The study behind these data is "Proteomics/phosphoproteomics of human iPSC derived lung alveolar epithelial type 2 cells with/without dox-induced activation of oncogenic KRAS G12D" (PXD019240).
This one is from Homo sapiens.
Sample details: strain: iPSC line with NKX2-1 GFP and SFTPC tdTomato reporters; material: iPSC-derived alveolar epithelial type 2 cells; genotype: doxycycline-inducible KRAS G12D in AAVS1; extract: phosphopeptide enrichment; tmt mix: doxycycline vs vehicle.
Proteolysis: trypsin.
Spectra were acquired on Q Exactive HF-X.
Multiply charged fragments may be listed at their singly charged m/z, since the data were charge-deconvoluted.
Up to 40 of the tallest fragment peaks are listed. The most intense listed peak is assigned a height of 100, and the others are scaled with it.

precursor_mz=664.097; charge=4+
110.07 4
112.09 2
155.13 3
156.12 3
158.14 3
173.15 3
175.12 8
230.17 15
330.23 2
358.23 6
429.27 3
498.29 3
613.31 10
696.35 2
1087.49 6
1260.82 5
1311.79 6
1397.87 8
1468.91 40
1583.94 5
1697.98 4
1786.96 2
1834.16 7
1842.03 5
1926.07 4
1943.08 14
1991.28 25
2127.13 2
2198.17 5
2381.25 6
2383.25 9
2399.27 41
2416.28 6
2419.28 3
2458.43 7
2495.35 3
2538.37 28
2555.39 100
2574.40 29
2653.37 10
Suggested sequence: (tmt)-QAS(ph)DTGSNDAHNK(tmt)K(tmt)AVSR
Confidence: 95%
Runners-up: none in contention
Modifications: a TMT 6/10/11-plex tag on the N-terminus, phosphorylation on S3, a TMT 6/10/11-plex tag on K13 and a TMT 6/10/11-plex tag on K14; Molecular formula: C98[13C]12H185N31[15N]3O39P; Calculated monoisotopic mass: 2652.3589 Da; Explained intensity: 36%; Protein match: Calpastatin (CAST, P20810); Position in protein: 69-86; Observed mass: 2652.359 Da; Order not fixed by the main ion series: S3-D4, G6-S7, N12-S17
Annotated peaks: 110.07 is Imm-H; 112.09 is Imm-R-NH3; 175.12 is y1; 230.17 is whole tag; 330.23 is a1; 358.23 is b1; 429.27 is b2; 498.29 is b3-H3PO4; 613.31 is b4-H3PO4; 1087.49 is b9-H3PO4; 1260.82 is y7; 1397.87 is y8; 1468.91 is y9; 1583.94 is y10; 1697.98 is y11; 1842.03 is y13; 1926.07 is y14-NH3; 1943.08 is y14; 2127.13 is y16-H3PO4; 2198.17 is y17-H3PO4; 2653.37 is parent